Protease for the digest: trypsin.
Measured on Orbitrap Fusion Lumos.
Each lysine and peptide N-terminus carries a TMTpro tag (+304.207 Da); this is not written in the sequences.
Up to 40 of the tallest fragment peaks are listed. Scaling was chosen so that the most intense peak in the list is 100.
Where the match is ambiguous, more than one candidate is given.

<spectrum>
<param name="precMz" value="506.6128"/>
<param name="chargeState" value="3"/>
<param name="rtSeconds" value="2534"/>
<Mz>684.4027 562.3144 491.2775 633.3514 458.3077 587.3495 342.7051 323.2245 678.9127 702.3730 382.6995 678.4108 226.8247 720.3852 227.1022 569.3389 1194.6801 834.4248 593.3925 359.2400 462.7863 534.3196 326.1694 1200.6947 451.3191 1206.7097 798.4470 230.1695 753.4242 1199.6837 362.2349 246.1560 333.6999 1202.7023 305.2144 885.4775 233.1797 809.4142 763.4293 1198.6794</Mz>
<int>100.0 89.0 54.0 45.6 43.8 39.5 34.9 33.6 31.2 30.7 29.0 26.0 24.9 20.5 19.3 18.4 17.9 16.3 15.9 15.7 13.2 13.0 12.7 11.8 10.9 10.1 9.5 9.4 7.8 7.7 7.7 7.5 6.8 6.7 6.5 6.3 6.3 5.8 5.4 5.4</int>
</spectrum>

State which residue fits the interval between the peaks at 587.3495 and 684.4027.
Measured gap 97.0532 versus residue mass 97.0528: a match to proline (P).

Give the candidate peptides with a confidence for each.
GEAASNPEVIAR
Confidence: 0.99

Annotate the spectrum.
y_2+ = 246.1560, y_3+ = 359.2400, y_4+ = 458.3077, y_5+ = 587.3495, y_6+ = 684.4027, y_6++ = 342.7051, y_7+ = 798.4470, y_8+ = 885.4775, b_1+ = 362.2349, b_2+ = 491.2775, b_3+ = 562.3144, b_4+ = 633.3514, b_5+ = 720.3852, b_6+ = 834.4248, y_5-H2O+ = 569.3389, y_6-H2O++ = 333.6999, b_5-H2O+ = 702.3730, a_3+ = 534.3196, int PE = 227.1022, int PEV = 326.1694, tag ion = 305.2144

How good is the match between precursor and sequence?
The calculated value is m/z 506.6129, and the resulting error is -0.3 ppm.

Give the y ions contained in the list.
y2, y3, y4, y5, y6, y7 and y8.